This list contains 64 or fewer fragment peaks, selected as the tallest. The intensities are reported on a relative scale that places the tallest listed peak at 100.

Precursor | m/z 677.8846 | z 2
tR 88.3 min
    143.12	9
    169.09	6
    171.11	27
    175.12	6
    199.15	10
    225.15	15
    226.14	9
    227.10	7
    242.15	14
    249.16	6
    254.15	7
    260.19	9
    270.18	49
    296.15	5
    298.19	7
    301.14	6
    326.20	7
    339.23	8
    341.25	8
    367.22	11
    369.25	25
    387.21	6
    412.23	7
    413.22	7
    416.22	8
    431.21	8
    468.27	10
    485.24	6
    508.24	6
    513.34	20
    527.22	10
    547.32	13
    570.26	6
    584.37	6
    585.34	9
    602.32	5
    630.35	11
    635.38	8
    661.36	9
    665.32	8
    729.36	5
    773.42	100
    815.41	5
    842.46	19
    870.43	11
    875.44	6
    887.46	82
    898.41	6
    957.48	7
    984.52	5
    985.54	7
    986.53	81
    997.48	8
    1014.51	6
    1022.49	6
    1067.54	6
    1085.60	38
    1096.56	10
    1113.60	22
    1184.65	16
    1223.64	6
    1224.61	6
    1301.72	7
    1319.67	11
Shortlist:
1. AVVVVNPEVSSVR (99%)
Elemental formula: C59H103N17O19
Calculated mass: 1353.7616 Da
Matched intensity: 53%
Cleavages seen: 7 of 12
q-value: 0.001
Observed mass: 1353.755 Da
Order not fixed by the main ion series: A1-V2, P7-E8, V9-V12
Matched peaks: 175.12 y1, 547.32 y5, 773.42 y7, 387.21 y7^2+, 887.46 y8, 986.53 y9, 1085.60 y10, 1184.65 y11, 171.11 b2, 270.18 b3, 369.25 b4, 870.43 y8-NH3, 143.12 a2, 341.25 a4

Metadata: The protease used was trypsin. What were the spectra measured on? TripleTOF 5600.